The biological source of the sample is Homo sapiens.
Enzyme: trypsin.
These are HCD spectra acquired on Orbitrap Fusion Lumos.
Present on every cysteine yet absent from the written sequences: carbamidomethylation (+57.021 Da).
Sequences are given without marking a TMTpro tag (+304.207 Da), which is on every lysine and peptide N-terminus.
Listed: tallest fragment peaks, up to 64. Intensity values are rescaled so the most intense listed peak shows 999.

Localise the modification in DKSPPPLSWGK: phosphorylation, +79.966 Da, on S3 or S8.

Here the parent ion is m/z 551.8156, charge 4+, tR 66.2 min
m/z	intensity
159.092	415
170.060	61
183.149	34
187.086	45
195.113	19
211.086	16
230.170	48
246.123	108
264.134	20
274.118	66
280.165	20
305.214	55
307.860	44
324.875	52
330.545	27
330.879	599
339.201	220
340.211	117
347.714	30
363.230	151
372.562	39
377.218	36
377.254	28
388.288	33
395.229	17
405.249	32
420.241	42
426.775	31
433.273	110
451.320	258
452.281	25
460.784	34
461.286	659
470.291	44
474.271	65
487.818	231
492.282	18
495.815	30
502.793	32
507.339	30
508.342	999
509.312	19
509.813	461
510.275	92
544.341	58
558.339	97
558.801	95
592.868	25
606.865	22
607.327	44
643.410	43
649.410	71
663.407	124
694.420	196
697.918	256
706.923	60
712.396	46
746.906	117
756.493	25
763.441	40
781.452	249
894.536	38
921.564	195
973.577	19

Localization to S3 is in line with b3 2+ at 510.275, b4 2+ at 558.801 and y4 at 781.452; localization to S8 is not. DKS[Phospho]PPPLSWGK, with S3 as the site.

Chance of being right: 0.99
Peak annotations: immonium W 159.092, PP internal 195.113, SW-CO internal 246.123, SW internal 274.118, cleaved tag 305.214, y3-NH3 2+ 339.201, y3 2+ 347.714, PPLS internal 395.229, PPPL internal 405.249, b1 420.241, b2 2+ 426.775, y1 451.320, b3-H3PO4 2+ 461.286, PPPLS internal 492.282, y2 508.342, b4-H3PO4 2+ 509.813, b3 2+ 510.275, b5-H3PO4 2+ 558.339, b4 2+ 558.801, b6-H3PO4 2+ 606.865, b5 2+ 607.327, b7-H3PO4 2+ 663.407, y3 694.420, b8-H3PO4 2+ 706.923, b7 2+ 712.396, b8-H2O 2+ 746.906, y4-H2O 763.441, y4 781.452, y5 894.536, b3-H3PO4 921.564, y6-H2O 973.577